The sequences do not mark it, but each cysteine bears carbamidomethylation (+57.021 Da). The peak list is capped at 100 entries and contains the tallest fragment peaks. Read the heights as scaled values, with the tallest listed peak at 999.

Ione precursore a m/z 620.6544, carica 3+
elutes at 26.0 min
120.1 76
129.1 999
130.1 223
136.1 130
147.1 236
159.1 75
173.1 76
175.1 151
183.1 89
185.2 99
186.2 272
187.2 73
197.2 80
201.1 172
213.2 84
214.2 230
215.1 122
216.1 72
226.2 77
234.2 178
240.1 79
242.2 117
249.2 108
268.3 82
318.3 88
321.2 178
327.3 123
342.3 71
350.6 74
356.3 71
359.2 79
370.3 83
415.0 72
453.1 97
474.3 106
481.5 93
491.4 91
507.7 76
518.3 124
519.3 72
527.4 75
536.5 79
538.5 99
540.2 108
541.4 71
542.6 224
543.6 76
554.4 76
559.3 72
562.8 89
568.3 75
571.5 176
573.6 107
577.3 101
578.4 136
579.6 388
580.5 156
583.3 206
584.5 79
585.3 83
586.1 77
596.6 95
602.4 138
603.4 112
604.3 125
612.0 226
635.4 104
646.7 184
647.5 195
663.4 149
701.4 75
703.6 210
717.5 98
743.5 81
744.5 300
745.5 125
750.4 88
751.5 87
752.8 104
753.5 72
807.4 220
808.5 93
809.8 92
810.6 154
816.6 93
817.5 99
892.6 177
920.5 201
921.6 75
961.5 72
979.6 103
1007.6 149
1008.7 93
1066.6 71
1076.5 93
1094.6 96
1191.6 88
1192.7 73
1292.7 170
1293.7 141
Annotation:
| m/z | ion |
|---|---|
| 129.1 | y1-H2O |
| 147.1 | y1 |
| 159.1 | W immonium |
| 214.2 | a2 |
| 242.2 | b2 |
| 356.3 | b3 |
| 359.2 | y6(2+) |
| 481.5 | y8(2+) |
| 507.7 | b9(2+) |
| 518.3 | y4 |
| 568.3 | b5 |
| 583.3 | y15(3+) |
| 596.6 | y10(2+) |
| 646.7 | y5 or y11(2+) |
| 703.6 | y12(2+) |
| 717.5 | y6 |
| 961.5 | y8 |
| 1076.5 | y9 |
| 1191.6 | y10 |
| 1192.7 | y10 13C |
| 1292.7 | y11 |
| 1293.7 | y11 13C |
Candidate: IKNVITDDDEAKGQWK (0.99)
Modified residues: none
Formula: C81H130N22O28
Error: -0.6 ppm
Matched intensity: 28%
Cleavages seen: 12 of 15
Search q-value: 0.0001
Protein: Ig-like domain-containing protein (A0A913Y7Q2)
Position in protein: 88-103
Organism: Exaiptasia diaphana

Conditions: Organism(s): Exaiptasia diaphana. Sample details: material: host tissue fraction (symbionts removed). The peptides result from digestion with trypsin. Peptides were fragmented with HCD and the spectra were recorded on Orbitrap Fusion Lumos. Expect fragment mass errors of up to 0.5 m/z.